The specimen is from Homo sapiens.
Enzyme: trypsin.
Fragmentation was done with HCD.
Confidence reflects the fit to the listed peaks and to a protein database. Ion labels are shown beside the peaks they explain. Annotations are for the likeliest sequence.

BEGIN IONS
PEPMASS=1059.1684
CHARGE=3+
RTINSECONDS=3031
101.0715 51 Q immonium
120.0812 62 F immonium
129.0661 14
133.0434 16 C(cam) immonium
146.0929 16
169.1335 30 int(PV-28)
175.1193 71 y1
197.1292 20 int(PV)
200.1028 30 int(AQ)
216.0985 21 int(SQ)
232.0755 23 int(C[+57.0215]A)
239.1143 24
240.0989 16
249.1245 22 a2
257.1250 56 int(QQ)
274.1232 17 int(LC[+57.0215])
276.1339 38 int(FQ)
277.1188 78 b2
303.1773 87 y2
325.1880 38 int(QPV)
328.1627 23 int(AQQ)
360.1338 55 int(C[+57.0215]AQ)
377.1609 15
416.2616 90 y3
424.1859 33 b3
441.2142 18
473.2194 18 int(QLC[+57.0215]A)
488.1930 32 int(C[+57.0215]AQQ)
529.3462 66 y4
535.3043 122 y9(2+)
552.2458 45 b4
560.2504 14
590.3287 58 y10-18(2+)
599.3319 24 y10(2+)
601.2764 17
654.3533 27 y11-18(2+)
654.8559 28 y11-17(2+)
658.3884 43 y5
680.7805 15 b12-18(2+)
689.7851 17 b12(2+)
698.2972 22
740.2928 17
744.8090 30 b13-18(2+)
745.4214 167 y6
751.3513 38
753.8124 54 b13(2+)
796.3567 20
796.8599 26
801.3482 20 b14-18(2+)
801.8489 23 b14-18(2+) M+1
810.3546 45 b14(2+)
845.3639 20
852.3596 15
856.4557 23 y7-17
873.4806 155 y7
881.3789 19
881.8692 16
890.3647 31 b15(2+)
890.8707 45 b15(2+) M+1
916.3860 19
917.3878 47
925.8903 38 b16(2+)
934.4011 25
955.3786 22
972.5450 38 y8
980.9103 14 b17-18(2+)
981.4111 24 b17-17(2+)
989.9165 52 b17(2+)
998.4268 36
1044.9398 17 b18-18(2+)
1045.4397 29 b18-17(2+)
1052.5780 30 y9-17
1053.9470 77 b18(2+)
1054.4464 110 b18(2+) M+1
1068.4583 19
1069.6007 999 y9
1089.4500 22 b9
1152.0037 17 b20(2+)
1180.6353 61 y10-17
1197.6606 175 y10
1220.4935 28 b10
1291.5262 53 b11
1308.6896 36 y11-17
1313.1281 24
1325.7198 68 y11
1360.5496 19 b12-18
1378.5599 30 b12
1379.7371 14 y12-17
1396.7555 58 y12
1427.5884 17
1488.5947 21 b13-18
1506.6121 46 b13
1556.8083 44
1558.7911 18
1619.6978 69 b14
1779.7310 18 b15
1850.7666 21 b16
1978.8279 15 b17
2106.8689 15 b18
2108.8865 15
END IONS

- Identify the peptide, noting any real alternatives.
  FEFQPHMGDMASQLC[+57.0215]AQQPVQSELLQR [0.99]